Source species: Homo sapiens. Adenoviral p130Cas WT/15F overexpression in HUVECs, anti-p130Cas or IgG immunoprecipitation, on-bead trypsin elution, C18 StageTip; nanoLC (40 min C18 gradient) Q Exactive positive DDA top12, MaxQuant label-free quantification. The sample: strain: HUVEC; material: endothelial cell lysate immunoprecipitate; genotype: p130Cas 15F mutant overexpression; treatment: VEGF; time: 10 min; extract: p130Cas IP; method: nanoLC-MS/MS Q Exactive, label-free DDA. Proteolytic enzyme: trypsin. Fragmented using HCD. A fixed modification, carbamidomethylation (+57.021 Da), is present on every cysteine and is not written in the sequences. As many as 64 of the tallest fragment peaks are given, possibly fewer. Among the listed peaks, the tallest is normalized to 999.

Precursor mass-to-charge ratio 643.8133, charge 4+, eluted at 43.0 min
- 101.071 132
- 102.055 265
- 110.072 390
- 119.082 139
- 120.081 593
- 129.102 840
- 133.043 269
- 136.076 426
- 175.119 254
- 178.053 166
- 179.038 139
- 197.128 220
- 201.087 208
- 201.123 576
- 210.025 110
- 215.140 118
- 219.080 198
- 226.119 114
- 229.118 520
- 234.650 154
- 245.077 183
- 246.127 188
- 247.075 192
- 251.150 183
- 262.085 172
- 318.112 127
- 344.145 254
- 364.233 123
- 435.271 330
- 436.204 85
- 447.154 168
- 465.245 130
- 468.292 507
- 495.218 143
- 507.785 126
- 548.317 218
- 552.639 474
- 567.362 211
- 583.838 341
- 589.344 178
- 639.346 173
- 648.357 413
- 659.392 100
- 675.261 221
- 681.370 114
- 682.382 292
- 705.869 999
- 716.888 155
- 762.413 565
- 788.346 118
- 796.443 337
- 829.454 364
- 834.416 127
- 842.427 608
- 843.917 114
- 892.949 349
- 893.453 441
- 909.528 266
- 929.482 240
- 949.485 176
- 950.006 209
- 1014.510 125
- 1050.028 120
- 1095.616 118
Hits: {"VEDMAELTCLN(+0.98)EASVLHNLKER": 0.99}
Mods: deamidation on N11; Chemical formula: C107H178N30O39S2; Error: -2.6 ppm; Protein match: Myosin-9 (MYH9, P35579); Residues: 83-104; Taxon: Homo sapiens; Precursor neutral mass: 2571.224 Da
Peak assignments: 102.06 -> immonium E; 110.07 -> immonium H; 133.04 -> immonium C(cam); 175.12 -> y1+; 197.13 -> int LT-H2O; 201.09 -> int AE; 201.12 -> a2+; 215.14 -> int LT; 219.08 -> int DM-CO; 229.12 -> b2+; 245.08 -> int ED; 247.08 -> int DM; 251.15 -> int LH; 262.09 -> int TC; 318.11 -> int DMA; 344.15 -> b3+; 447.15 -> int EDMA; 548.32 -> y9++; 583.84 -> y10++; 639.35 -> y11-H2O++; 648.36 -> y11++; 659.39 -> y5+; 675.26 -> b6+; 705.87 -> y12++; 762.41 -> y13++; 788.35 -> b7+; 796.44 -> y6+; 842.43 -> y14++; 892.95 -> y15++; 893.45 -> y15++ isotope; 909.53 -> y7+; 949.49 -> y16++; 1095.62 -> y9+